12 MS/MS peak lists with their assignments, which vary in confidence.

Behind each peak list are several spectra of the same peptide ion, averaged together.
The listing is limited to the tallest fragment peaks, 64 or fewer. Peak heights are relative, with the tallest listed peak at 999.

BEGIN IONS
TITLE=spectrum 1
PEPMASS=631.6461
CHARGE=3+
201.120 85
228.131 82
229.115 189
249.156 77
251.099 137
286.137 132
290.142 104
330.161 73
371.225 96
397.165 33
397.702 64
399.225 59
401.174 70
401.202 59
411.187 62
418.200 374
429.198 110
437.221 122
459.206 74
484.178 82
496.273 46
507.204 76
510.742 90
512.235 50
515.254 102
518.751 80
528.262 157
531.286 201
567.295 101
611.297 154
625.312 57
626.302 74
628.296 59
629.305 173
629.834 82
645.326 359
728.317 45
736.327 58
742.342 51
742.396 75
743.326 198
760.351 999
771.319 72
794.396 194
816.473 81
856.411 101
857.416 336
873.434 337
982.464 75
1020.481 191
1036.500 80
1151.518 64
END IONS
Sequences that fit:
#1 VEGLETLDYLDNLQDR (very strong)
PTMs: none
Matched peaks:
201.12 → a2
228.13 → int. NL
229.12 → b2
286.14 → b3
290.14 → y2
330.16 → int. TLD
371.23 → a4
399.23 → b4
401.17 → y3-NH3
401.20 → int. GLET
418.20 → y3
429.20 → int. EGLE
437.22 → y7(2+)
459.21 → int. ETLD
507.20 → int. DYLD
518.75 → y8(2+)
528.26 → b5
531.29 → y4
611.30 → b6-H2O
628.30 → y5-NH3
629.31 → b6
645.33 → y5
742.34 → y6-H2O
742.40 → b7
743.33 → y6-NH3
760.35 → y6
856.41 → y7-NH3
857.42 → b8
873.43 → y7
1020.48 → b9
1036.50 → y8
1151.52 → y9

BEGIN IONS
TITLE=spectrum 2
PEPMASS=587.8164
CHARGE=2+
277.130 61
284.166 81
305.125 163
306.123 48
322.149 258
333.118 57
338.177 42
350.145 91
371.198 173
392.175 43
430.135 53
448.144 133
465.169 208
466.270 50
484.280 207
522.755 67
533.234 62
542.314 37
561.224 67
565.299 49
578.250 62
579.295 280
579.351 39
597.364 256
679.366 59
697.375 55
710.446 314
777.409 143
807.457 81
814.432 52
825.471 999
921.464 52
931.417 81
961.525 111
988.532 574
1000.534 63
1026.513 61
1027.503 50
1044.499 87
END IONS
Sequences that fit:
#1 WYDLIISHK (very strong)
PTMs: none
Matched peaks:
284.17 → y2
322.15 → a2
338.18 → int. ISH
350.15 → b2
371.20 → y3
392.18 → int. YDL
465.17 → b3
466.27 → y4-H2O
484.28 → y4
578.25 → b4
579.30 → parent-NH3(2+)
579.35 → y5-H2O
597.36 → y5
710.45 → y6
807.46 → y7-H2O
825.47 → y7
988.53 → y8

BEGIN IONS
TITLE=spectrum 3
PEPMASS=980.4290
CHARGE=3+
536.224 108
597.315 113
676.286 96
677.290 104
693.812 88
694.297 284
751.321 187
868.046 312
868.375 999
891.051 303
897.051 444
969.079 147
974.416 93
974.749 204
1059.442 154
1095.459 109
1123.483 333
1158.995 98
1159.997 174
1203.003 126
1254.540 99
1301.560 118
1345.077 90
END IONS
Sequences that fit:
#1 YSSPTSAGAEC[Carbamidomethyl]VDLDC[Carbamidomethyl]SWVEQWVHR (strong)
PTMs: carbamidomethylation on C11 and carbamidomethylation on C16
Matched peaks:
536.22 → b5
597.32 → y4
676.29 → b7-H2O
693.81 → y10(2+)
694.30 → b7
751.32 → b8
868.05 → y22(3+)
897.05 → y23(3+)
974.42 → parent-H2O(3+)
974.75 → parent-NH3(3+)
1059.44 → y16(2+)
1123.48 → y18(2+)
1159.00 → y19(2+)
1301.56 → y22(2+)
1345.08 → y23(2+)

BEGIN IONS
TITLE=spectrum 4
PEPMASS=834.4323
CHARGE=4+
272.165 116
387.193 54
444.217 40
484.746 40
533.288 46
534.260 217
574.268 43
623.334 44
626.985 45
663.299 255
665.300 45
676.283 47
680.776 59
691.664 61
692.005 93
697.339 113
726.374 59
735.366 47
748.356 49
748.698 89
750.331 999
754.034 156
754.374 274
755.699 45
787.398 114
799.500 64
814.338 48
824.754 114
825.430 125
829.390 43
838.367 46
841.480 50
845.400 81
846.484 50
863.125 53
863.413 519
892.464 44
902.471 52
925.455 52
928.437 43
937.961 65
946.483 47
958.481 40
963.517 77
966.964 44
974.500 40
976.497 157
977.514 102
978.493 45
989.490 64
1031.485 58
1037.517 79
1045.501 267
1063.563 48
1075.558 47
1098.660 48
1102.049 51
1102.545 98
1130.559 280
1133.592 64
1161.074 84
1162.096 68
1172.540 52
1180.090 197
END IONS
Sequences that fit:
#1 VYC[Carbamidomethyl]MVAHPLQPHLVATGTNIGVILSEFDPR (strong)
PTMs: carbamidomethylation on C3
Matched peaks:
272.17 → y2
387.19 → y3
534.26 → y4
623.33 → y11(2+)
663.30 → y5
697.34 → b19(3+)
750.33 → y6
754.03 → b21(3+)
754.37 → b21(3+)+i
824.75 → b23(3+)
845.40 → y7-H2O
863.41 → y7
937.96 → b17(2+)
958.48 → y8-H2O
976.50 → y8
977.51 → y8+i
1045.50 → b19(2+)
1075.56 → y9
1102.05 → b20(2+)
1102.55 → b20(2+)+i
1130.56 → b21(2+)
1180.09 → b22(2+)

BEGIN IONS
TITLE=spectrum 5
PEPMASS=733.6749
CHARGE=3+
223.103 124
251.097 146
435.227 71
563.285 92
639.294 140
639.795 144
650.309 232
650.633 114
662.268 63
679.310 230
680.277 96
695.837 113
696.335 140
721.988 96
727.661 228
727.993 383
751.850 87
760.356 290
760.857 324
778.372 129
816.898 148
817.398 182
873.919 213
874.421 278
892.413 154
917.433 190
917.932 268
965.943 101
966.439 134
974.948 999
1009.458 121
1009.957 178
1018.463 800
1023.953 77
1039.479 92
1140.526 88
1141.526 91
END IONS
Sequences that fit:
#1 YSN[Deamidated]SNIEIHTFNQSQYPR (moderate)
#2 YSNSN[Deamidated]IEIHTFNQSQYPR (very weak)
Matched peaks, assuming the first:
223.10 → a2
251.10 → b2
435.23 → y3
563.29 → y4
639.29 → y10(2+)
639.80 → y10(2+)+i
650.31 → y16(3+)
650.63 → y16(3+)+i
662.27 → b6-H2O
679.31 → y17(3+)
680.28 → b6
695.84 → y11(2+)
696.34 → y11(2+)+i
727.66 → parent-H2O(3+)
727.99 → parent-NH3(3+)
751.85 → y12-NH3(2+)
760.36 → y12(2+)
760.86 → y12(2+)+i
778.37 → y6
816.90 → y13(2+)
817.40 → y13(2+)+i
873.92 → y14(2+)
874.42 → y14(2+)+i
892.41 → y7
917.43 → y15(2+)
917.93 → y15(2+)+i
965.94 → y16-H2O(2+)
966.44 → y16-NH3(2+)
974.95 → y16(2+)
1009.46 → y17-H2O(2+)
1009.96 → y17-NH3(2+)
1018.46 → y17(2+)
1039.48 → y8
1140.53 → y9
1141.53 → y9+i

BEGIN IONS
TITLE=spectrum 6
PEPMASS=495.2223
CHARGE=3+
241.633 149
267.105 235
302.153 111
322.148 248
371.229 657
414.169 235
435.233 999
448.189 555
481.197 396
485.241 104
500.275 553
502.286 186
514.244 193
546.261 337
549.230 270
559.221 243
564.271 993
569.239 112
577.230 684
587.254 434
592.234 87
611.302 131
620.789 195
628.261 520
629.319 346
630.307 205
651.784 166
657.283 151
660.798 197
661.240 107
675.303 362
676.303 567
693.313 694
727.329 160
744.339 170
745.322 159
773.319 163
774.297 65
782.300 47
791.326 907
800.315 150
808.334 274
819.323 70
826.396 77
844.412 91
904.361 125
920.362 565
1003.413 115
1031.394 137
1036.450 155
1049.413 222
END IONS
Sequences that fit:
#1 YFHEVDEELM[Oxidation]R (very strong)
PTMs: oxidation on M10
Matched peaks:
267.11 → int. HE
322.15 → y2
371.23 → y3-CH4SO
414.17 → int. FHE
435.23 → y3
448.19 → b3
481.20 → int. HEVD
500.28 → y4-CH4SO
546.26 → y4-H2O
549.23 → a4
559.22 → b4-H2O
564.27 → y4
577.23 → b4
587.25 → y9(2+)
629.32 → y5-CH4SO
651.78 → y10-H2O(2+)
660.80 → y10(2+)
675.30 → y5-H2O
676.30 → b5
693.31 → y5
744.34 → y6-CH4SO
773.32 → b6-H2O
791.33 → b6
808.33 → y6
920.36 → b7
1031.39 → b8-H2O
1036.45 → y8
1049.41 → b8

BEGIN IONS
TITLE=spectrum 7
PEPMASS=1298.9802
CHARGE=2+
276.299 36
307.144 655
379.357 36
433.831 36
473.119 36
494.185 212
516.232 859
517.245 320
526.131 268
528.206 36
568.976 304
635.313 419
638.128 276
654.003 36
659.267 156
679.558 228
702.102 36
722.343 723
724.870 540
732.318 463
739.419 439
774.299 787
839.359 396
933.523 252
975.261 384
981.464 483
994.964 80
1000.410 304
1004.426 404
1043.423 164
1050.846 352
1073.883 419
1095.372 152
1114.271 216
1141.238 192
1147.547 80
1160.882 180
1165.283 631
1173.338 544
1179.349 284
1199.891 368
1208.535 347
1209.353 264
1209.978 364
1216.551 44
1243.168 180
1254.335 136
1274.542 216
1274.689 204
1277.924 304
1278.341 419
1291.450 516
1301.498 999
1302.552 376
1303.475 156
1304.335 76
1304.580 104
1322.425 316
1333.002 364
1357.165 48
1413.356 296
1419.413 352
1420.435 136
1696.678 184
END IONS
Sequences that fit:
#1 VNDGIC[Carbamidomethyl]DC[Carbamidomethyl]C[Carbamidomethyl]DGSDEYDSNITC[Carbamidomethyl]K (strong)
PTMs: carbamidomethylation on C6, carbamidomethylation on C8, carbamidomethylation on C9 and carbamidomethylation on C21
Matched peaks:
307.14 → y2
635.31 → y5
659.27 → b6
722.34 → y6
774.30 → b7
1000.41 → y8
1209.35 → b10

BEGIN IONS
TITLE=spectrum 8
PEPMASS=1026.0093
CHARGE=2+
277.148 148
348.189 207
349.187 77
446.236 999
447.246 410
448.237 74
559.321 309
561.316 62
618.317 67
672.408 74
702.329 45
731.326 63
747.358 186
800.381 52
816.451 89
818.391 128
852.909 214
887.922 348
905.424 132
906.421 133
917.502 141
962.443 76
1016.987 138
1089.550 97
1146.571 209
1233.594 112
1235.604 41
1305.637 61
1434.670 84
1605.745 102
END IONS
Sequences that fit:
#1 YIAVGNEASGGDTGSILPAMK (very strong)
PTMs: none
Matched peaks:
277.15 → b2
348.19 → b3
349.19 → y3
446.24 → y4
447.25 → y4+i
559.32 → y5
618.32 → b6
672.41 → y6
747.36 → b7
800.38 → b8-H2O
816.45 → y8
818.39 → b8
887.92 → y19(2+)
905.42 → b9
906.42 → b9+i
917.50 → y9
962.44 → b10
1016.99 → parent-H2O(2+)
1089.55 → y11
1146.57 → y12
1233.59 → y13
1605.75 → b17

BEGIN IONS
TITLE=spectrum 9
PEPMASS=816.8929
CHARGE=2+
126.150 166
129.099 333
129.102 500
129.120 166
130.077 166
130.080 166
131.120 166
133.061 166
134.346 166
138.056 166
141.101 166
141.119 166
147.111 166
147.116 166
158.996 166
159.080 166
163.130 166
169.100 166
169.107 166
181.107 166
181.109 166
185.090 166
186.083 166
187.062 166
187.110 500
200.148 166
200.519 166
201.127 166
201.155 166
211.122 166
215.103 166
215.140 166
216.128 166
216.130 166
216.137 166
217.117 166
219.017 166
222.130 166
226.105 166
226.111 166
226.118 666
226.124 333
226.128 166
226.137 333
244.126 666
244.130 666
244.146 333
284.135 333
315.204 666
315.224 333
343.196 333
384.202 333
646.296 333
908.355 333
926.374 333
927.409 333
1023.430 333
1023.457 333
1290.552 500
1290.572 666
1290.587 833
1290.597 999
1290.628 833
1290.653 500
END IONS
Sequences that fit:
#1 VSGVPAVDLEDGEMKS (strong)
PTMs: none
Matched peaks:
169.10 → b2-H2O
187.11 → b2
216.14 → a3
217.12 → y2-NH3
226.12 → b3-H2O
244.13 → b3
315.20 → a4
343.20 → b4
1023.43 → y9
1290.59 → y12

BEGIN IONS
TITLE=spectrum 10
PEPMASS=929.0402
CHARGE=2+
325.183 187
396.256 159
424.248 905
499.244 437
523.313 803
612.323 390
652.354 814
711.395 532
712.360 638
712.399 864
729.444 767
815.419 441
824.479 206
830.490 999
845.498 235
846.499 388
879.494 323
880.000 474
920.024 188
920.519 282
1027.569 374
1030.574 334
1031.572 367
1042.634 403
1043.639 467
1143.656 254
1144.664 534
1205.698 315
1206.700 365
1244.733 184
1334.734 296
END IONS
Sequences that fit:
#1 VPNLVEYLVTPLTTGLK (strong)
PTMs: none
Matched peaks:
325.18 → int. PNL
396.26 → a4
424.25 → b4
523.31 → b5
652.35 → b6
729.44 → y7
815.42 → b7
830.49 → y8
879.49 → y16(2+)
880.00 → y16(2+)+i
920.02 → parent-H2O(2+)
920.52 → parent-NH3(2+)
1027.57 → b9
1042.63 → y10
1043.64 → y10+i
1205.70 → y11
1206.70 → y11+i
1334.73 → y12

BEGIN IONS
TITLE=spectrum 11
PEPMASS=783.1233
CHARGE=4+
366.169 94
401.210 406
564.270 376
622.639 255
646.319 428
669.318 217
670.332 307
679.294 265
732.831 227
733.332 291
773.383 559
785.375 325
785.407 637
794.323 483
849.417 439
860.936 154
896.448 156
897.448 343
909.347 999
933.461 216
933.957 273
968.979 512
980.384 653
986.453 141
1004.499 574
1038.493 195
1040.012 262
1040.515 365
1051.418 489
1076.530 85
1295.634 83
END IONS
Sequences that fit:
#1 TWGFFHLVNHHHALPAAAAAADDDYPER (strong)
PTMs: none
Matched peaks:
401.21 → y3
564.27 → y4
622.64 → b16(3+)
646.32 → b17(3+)
679.29 → y5
785.38 → y22(3+)
794.32 → y6
849.42 → b14(2+)
909.35 → y7
933.46 → b16(2+)
933.96 → b16(2+)+i
968.98 → b17(2+)
980.38 → y8
1004.50 → b18(2+)
1040.01 → b19(2+)
1040.52 → b19(2+)+i
1051.42 → y9

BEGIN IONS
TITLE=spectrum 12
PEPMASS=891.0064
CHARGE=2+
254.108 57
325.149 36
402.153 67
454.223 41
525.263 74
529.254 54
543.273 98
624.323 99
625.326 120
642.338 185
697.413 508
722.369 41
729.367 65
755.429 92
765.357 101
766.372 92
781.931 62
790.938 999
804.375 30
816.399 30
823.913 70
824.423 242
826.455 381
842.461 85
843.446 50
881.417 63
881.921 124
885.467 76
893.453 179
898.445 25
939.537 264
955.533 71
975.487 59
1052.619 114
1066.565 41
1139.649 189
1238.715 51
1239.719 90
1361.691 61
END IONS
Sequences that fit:
#1 TVPSSAVSLIEPPVASVK (strong)
PTMs: none
Matched peaks:
454.22 → b5-H2O
525.26 → b6-H2O
529.25 → int. PSSAVS
543.27 → b6
624.32 → b7-H2O
642.34 → b7
697.41 → y7
729.37 → b8
781.93 → y16-H2O(2+)
790.94 → y16(2+)
826.46 → y8
939.54 → y9
955.53 → b10
1052.62 → y10
1066.57 → b11-H2O
1139.65 → y11
1238.72 → y12

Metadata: The sample material stems from Zea mays. Acquired with CID fragmentation.